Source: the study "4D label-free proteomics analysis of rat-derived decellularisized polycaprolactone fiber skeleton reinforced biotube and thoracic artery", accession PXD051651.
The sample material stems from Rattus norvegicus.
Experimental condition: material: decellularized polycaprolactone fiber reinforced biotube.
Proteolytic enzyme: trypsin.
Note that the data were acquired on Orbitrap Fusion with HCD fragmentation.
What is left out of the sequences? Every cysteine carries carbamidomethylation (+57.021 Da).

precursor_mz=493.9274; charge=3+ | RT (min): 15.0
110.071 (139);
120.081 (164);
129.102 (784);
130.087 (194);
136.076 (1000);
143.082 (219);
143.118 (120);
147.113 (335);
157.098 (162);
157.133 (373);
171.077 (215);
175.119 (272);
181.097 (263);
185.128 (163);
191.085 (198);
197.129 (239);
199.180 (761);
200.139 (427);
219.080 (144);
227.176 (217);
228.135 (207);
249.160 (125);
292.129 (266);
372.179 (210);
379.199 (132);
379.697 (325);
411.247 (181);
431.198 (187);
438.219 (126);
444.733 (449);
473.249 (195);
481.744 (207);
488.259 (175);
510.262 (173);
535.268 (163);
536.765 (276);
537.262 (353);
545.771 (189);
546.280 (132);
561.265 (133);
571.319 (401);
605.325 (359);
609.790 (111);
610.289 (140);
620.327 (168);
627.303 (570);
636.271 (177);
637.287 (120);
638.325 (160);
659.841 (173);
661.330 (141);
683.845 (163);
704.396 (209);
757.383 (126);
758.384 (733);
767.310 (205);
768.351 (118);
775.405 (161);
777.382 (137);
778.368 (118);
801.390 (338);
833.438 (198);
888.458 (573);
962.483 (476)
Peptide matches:
1) LLYQEEVGHHVR (99%)
Modified residues: none; Monoisotopic mass: 1478.7630 Da; Share of listed intensity explained: 35%; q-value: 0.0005; Termini: one end was not made by the enzyme; Order taken from the database: G8-H9, H10-V11
Ion assignments: {"136.076": "imm. Y", "199.180": "a2", "627.303": "y10^2", "962.483": "y8", "605.325": "y5", "537.262": "y9-NH3^2", "536.765": "y9-H2O^2", "175.119": "y1", "227.176": "b2", "704.396": "y6", "481.744": "y8^2", "833.438": "y7", "545.771": "y9^2", "411.247": "y3", "488.259": "precursor-NH3^3", "535.268": "b9^2", "683.845": "y11^2", "110.071": "imm. H"}